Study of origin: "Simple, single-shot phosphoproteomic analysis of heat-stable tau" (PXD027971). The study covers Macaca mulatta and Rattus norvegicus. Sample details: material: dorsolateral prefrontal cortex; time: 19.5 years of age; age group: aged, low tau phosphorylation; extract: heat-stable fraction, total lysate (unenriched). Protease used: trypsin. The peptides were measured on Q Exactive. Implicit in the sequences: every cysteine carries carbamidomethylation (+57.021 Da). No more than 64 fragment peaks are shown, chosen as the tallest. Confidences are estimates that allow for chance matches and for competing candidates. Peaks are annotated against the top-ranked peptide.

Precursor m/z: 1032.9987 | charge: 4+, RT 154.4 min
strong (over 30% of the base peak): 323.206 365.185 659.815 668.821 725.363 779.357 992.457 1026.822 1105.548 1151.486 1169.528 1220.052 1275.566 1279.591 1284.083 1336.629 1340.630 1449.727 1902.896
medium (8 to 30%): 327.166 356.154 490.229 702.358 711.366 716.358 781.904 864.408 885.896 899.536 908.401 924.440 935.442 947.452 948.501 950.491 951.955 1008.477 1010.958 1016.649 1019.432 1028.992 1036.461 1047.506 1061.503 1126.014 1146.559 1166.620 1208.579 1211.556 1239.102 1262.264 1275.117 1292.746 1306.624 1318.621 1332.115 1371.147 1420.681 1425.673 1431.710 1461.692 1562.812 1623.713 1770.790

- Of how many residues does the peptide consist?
  Number of residues: 37.

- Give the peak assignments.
  323.206 (internal-KPP) | 327.166 (b3-H2O+) | 365.185 (y3+) | 659.815 (b13-H2O++) | 668.821 (b13++) | 716.358 (b14-H2O++) | 725.363 (b14++) | 779.357 (y7+) | 781.904 (b15++) | 885.896 (y15++) | 908.401 (y8+) | 950.491 (b9+) | 1010.958 (y17++) | 1019.432 (y9-NH3+) | 1036.461 (y9+) | 1126.014 (y19++) | 1151.486 (y10+) | 1169.528 (y20++) | 1208.579 (b11+) | 1220.052 (y21++) | 1262.264 (y34+++) | 1275.566 (y22-NH3++) | 1284.083 (y22++) | 1318.621 (b13-H2O+) | 1332.115 (y23-NH3++) | 1336.629 (b13+) | 1340.630 (y23++) | 1431.710 (b14-H2O+) | 1449.727 (b14+) | 1562.812 (b15+) | 1623.713 (y14+) | 1770.790 (y15+)

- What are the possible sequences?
  ESKPPKPADEEAGIIQTSTEHIFSEQKDQEPTTDMSK
Posterior probability: 99%

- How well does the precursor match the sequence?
  The error is +4.3 ppm relative to the theoretical m/z of 1032.9943.

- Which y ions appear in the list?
  y3, y7, y8, y9, y10, y14, y15, y17, y19, y20, y21, y22, y23 and y34.

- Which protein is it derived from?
  Microtubule-associated protein (MAP2, F6Y384, Macaca mulatta), residues 459 to 495 (shared; other genes: 1).